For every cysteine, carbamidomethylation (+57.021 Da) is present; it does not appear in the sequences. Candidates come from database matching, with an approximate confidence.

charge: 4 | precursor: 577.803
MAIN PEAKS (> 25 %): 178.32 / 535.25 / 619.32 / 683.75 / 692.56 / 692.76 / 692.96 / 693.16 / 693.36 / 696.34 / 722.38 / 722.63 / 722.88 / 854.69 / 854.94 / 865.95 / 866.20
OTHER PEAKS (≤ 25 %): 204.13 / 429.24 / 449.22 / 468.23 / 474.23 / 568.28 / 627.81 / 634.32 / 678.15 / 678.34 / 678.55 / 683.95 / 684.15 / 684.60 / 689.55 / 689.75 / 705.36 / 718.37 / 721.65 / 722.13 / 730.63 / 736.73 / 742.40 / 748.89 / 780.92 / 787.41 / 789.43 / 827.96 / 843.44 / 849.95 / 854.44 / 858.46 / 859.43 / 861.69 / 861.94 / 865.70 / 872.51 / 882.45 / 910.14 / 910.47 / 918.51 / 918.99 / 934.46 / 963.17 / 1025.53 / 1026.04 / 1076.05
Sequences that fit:
  NQDVHTIKWDHTVFEALVR (0.90)
PTMs: none
Monoisotopic mass: 2307.1760 Da
Explained intensity: 10%
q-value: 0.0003
Observed mass: 2307.183 Da
Fragment assignments: c4 (474.23) | c10^2 (627.81) | y11-17^2 (678.34) | c11^2 (696.34) | z14^2 (849.95) | z8 (918.51) | c15^2 (934.46) | z17^2 (1025.53) | z17^2 iso1 (1026.04) | c18^2 (1076.05)

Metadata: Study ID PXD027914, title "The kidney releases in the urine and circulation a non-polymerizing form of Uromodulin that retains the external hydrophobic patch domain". Recorded for this sample: organism: Homo sapiens; method: Orbitrap Fusion Lumos, trypsin digest, EThcD. The protease used was trypsin. Frag. method: EThcD.